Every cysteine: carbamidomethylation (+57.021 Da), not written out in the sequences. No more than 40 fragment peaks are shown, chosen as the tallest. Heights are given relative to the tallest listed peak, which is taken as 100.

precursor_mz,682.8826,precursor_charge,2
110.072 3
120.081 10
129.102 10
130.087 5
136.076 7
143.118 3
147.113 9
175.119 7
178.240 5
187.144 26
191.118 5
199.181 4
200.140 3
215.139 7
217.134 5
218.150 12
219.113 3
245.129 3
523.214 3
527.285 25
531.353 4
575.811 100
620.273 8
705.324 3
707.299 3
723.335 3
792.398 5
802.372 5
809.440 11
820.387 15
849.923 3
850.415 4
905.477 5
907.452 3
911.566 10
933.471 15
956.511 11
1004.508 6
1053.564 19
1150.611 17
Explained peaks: y1 at 147.113, y2 at 218.150, y5 at 531.353, y7 at 809.440, y8 at 956.511, y9 at 1053.564, y9^2 at 527.285, y10 at 1150.611, y10^2 at 575.811, b2 at 215.139, y1-H2O at 129.102, y1-NH3 at 130.087, y2-H2O at 200.140, a2 at 187.144, internal PF-CO at 217.134, internal PF at 245.129, internal PPFYD at 620.273, internal PPFYDS at 707.299, internal PFYDSL at 723.335, Imm-F at 120.081, Imm-Y at 136.076
Peptide candidates:
  TIPPFYDSLIAK 90%
Bonds covered: 7 of 11 | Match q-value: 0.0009 | Neutral mass: 1363.751 Da | Stretches of unproven order: T1-I2, Y6-D7, S8-I10

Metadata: The material is from Moorella thermoacetica ATCC 39073. Sample details: strain: ATCC 39073. The enzyme used for digestion was trypsin. Which instrument and fragmentation? Orbitrap Fusion Lumos and HCD.